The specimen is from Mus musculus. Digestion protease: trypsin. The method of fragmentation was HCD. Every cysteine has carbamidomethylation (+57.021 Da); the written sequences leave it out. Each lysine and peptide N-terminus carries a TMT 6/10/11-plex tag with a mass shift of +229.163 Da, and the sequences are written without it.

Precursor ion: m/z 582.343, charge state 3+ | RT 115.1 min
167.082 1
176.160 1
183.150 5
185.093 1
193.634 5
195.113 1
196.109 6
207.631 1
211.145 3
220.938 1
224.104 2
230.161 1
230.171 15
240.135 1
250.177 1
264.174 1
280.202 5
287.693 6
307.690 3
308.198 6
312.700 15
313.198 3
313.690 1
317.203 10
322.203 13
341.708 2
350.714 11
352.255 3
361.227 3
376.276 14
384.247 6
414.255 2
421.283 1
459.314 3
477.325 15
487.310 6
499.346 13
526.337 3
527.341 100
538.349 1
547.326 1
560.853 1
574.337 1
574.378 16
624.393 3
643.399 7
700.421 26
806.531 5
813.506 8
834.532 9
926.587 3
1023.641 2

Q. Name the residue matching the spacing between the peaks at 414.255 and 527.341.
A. They sit 113.086 apart, and that matches leucine or isoleucine (L/I) (residue mass 113.084).

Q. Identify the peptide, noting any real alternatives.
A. SPLPPILGS(+79.97)PTK
Certainty: confident, 99%
Other contenders: none

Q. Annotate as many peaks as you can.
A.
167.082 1 ?
176.160 1 ?
183.150 5 internal PL-CO
185.093 1 ?
193.634 5 ?
195.113 1 internal PP
196.109 6 ?
207.631 1 ?
211.145 3 internal PL
220.938 1 ?
224.104 2 ?
230.161 1 y2-H2O²⁺
230.171 15 tag ion
240.135 1 ?
250.177 1 ?
264.174 1 ?
280.202 5 ?
287.693 6 y3²⁺
307.690 3 ?
308.198 6 internal PLP
312.700 15 ?
313.198 3 ?
313.690 1 ?
317.203 10 b1
322.203 13 y4-H3PO4²⁺
341.708 2 ?
350.714 11 y5-H3PO4²⁺
352.255 3 ?
361.227 3 ?
376.276 14 y1
384.247 6 ?
414.255 2 b2
421.283 1 internal LPPI
459.314 3 y2-H2O
477.325 15 y2
487.310 6 ?
499.346 13 a3
526.337 3 ?
527.341 100 b3
538.349 1 ?
547.326 1 ?
560.853 1 y9-H3PO4²⁺
574.337 1 ?
574.378 16 y3
624.393 3 b4
643.399 7 y4-H3PO4
700.421 26 y5-H3PO4
806.531 5 a6
813.506 8 y6-H3PO4
834.532 9 b6
926.587 3 y7-H3PO4
1023.641 2 y8-H3PO4

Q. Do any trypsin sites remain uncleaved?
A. No missed cleavages.

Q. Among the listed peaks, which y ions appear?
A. y1, y2 and y3.